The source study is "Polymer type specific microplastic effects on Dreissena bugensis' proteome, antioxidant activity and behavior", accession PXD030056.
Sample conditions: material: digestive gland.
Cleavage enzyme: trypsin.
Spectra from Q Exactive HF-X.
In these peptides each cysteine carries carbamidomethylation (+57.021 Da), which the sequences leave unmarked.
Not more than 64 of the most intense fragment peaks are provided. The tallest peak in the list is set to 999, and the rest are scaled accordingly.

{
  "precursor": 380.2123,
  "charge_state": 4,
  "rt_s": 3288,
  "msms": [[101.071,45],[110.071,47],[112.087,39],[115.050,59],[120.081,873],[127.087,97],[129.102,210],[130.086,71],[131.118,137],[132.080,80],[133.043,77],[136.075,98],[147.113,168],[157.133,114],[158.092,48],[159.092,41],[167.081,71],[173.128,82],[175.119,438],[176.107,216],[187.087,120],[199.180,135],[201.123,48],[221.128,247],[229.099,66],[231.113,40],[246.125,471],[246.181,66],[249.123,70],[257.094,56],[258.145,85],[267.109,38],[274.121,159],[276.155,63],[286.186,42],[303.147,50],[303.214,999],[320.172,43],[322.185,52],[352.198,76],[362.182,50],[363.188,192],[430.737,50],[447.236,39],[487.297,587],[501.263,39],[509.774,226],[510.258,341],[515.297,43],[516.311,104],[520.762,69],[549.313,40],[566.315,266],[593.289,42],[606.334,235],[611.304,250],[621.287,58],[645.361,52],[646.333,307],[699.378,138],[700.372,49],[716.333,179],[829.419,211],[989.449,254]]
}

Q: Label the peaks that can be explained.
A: 175.119 y1 +R, 303.214 y2 +K, 515.297 y4 +PD, 699.378 y6 +PS, 509.774 y8++ +YR, 566.315 y9++ +L, 646.333 y10++ +C, 158.092 y1-NH3, 286.186 y2-NH3, 501.263 y8-NH3++, 199.180 a2, 593.289 internal CLYR, 112.087 imm R-NH3, 133.043 imm C(cam), 136.075 imm Y

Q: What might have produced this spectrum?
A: ILCLYRPSPDKR
Posterior probability: 99%